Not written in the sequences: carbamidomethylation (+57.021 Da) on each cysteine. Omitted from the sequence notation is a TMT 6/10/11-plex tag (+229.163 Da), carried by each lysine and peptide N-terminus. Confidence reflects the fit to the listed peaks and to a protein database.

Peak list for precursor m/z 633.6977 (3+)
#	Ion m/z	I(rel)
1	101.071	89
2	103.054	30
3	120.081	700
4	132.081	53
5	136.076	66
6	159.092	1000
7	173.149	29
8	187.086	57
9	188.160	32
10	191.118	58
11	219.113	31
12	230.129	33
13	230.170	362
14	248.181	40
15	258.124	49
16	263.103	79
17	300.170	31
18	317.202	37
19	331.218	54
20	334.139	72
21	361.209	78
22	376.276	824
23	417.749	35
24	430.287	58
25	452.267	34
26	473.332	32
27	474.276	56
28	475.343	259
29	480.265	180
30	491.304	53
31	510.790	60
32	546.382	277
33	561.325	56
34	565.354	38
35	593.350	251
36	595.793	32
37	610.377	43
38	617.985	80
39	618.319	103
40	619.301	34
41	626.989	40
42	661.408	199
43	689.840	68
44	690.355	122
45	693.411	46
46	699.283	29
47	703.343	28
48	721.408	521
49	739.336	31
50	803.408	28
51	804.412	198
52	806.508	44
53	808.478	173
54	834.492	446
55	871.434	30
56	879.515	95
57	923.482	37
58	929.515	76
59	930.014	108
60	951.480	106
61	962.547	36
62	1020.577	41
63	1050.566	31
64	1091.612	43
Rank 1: SYIQLWAFDAVK [firm]
PTMs: only the fixed ones
Elemental formula: C86[13C]8H141N17[15N]2O22
Precursor mass error: +0.3 ppm
Intensity explained: 75%
Bonds covered: 11 of 11
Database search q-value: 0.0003
Neutral mass: 1898.071 Da
Peaks accounted for: 376.28 (y1 +K), 475.34 (y2 +V), 546.38 (y3 +A), 661.41 (y4 +D), 808.48 (y5 +F), 879.52 (y6 +A), 317.20 (b1 +S), 480.27 (b2 +Y), 593.35 (b3 +I), 721.41 (b4 +Q), 834.49 (b5 +L), 1020.58 (b6 +W), 1091.61 (b7 +A), 452.27 (a2), 565.35 (a3), 693.41 (a4), 191.12 (AF-CO internal), 219.11 (AF internal), 230.13 (WA-CO internal), 258.12 (WA internal), 263.10 (FD internal), 300.17 (LW internal), 334.14 (AFD internal), 101.07 (imm(Q)), 120.08 (imm(F)), 136.08 (imm(Y)), 159.09 (imm(W)), 230.17 (tag ion)

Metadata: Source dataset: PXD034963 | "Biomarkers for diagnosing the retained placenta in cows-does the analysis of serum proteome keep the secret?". The sample comes from Bos taurus. Sample details: material: serum; time: 12-24 h after calving; mixed groups: retained placenta and physiologic puerperium samples plus pooled internal standard. Digestion: trypsin. The mass spectrometer was Q Exactive.